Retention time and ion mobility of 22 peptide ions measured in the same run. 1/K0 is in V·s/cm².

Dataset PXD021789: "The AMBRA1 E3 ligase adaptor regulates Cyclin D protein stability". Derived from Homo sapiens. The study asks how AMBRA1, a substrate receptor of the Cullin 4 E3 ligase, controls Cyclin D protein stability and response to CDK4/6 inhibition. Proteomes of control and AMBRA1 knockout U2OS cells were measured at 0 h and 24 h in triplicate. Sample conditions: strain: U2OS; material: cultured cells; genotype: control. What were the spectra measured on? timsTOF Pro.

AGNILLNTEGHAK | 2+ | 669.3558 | 11.0 min | 0.988
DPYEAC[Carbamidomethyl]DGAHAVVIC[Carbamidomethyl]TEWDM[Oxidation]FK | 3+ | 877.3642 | 24.8 min | 1.108
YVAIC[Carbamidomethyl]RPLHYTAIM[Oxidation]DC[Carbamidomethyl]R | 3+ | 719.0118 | 39.0 min | 0.960
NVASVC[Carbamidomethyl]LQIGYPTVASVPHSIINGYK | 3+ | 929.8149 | 28.4 min | 1.151
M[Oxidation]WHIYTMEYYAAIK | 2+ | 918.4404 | 20.0 min | 1.162
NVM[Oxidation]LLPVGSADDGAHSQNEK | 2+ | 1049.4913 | 16.2 min | 1.195
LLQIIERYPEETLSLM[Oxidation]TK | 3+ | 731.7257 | 25.4 min | 0.982
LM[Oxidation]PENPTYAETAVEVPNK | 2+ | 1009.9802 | 18.0 min | 1.180
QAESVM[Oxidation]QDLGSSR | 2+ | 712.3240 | 7.9 min | 0.995
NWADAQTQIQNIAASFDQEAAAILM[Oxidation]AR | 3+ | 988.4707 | 43.5 min | 1.157
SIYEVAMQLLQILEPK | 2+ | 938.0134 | 47.1 min | 1.233
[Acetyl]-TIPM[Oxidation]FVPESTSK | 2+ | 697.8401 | 4.0 min | 0.952
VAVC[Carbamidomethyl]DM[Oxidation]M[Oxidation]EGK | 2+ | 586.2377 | 3.2 min | 0.884
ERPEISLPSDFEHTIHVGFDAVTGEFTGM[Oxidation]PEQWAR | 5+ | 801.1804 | 34.1 min | 1.050
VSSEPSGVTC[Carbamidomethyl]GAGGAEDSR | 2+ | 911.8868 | 7.7 min | 1.076
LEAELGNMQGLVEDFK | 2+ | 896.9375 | 28.6 min | 1.117
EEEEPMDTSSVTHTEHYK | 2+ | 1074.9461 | 10.1 min | 1.182
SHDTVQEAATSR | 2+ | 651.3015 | 0.1 min | 0.929
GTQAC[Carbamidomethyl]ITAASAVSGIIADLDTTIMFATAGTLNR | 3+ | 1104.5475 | 47.1 min | 1.261
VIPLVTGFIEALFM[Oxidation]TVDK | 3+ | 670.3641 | 47.1 min | 0.971
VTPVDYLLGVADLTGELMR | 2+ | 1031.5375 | 44.9 min | 1.208
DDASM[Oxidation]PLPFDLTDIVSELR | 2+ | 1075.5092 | 39.4 min | 1.216